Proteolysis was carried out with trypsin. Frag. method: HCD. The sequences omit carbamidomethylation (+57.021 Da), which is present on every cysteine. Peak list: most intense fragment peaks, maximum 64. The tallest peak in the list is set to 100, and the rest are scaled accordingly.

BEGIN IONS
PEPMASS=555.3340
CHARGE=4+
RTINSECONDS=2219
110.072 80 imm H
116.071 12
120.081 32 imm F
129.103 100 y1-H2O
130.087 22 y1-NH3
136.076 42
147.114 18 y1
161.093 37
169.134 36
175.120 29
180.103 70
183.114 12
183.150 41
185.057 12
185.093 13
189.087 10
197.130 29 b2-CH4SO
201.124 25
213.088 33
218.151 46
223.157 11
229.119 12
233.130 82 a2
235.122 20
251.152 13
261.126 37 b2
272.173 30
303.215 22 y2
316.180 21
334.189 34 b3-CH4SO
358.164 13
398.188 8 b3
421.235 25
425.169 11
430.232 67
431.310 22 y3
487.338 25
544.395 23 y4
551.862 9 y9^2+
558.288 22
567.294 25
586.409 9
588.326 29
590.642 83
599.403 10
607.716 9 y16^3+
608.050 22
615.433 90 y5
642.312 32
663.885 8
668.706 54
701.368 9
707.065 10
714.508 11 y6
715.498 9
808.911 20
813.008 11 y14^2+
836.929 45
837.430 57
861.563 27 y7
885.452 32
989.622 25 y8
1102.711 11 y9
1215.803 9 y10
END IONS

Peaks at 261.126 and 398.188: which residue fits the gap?
The separation is 137.062, consistent with histidine (H) at residue mass 137.059.

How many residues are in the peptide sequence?
Length: 19 residues.

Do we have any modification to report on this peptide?
Yes. To be listed: oxidation on M2.

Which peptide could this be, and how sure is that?
IM(ox)HPVSGKHILQFVAIKRK [99%]

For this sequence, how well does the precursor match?
Theoretical m/z 555.3306; mass error +6.1 ppm.